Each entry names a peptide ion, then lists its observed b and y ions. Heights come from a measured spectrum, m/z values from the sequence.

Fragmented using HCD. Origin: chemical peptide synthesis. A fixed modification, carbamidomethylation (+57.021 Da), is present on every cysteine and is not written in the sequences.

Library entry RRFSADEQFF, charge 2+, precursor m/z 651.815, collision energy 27
166.086,0.23 "y1"
313.155,0.20 "y2"
367.191,1.00 "b6++"
431.712,0.28 "b7++"
441.213,0.05 "y3"
495.741,0.35 "b8++"
569.275,0.38 "b9++"
570.256,0.07 "y4"
733.374,0.38 "b6"
862.417,0.05 "b7"
990.475,0.03 "b8"

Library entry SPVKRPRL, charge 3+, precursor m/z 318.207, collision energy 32
132.102,0.01 "y1"
185.092,0.03 "b2"
271.182,0.03 "y4++"
288.203,0.01 "y2"
333.208,0.02 "b6++"
335.230,0.31 "y5++"
384.764,1.00 "y6++"
385.256,0.48 "y3"
433.290,0.41 "y7++"
541.357,0.01 "y4"
669.452,0.01 "y5"
768.520,0.01 "y6"

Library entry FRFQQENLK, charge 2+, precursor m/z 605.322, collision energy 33
147.113,0.51 "y1"
260.197,0.26 "y2"
290.156,0.02 "b4++"
304.177,0.15 "b2"
354.185,0.07 "b5++"
374.240,0.14 "y3"
418.706,0.10 "b6++"
451.245,0.07 "b3"
475.728,0.07 "b7++"
503.282,0.06 "y4"
532.270,0.07 "b8++"
579.304,0.32 "b4"
631.341,0.04 "y5"
707.362,0.31 "b5"
759.400,0.02 "y6"
836.405,0.62 "b6"
906.468,0.13 "y7"
950.448,1.00 "b7"
1063.532,0.19 "b8"

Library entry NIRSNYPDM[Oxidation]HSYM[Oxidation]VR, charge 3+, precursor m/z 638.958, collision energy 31
175.119,0.20 "y1"
228.134,0.48 "b2"
404.692,0.32 "y6++"
478.210,0.41 "y7++"
480.730,0.08 "b8++"
554.248,0.08 "b9++"
584.286,0.32 "y4"
585.310,0.32 "b5"
622.777,0.10 "b10++"
666.294,0.14 "b11++"
671.318,0.64 "y5"
748.374,0.61 "b6"
808.377,0.26 "y6"
845.426,0.08 "b7"
960.453,1.00 "b8"
1107.489,0.14 "b9"

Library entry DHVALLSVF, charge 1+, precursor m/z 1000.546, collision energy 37
166.086,0.01 "y1"
253.093,1.00 "b2"
352.162,0.70 "b3"
423.199,0.64 "b4"
536.283,0.20 "b5"
649.367,0.04 "b6"
736.399,0.01 "b7"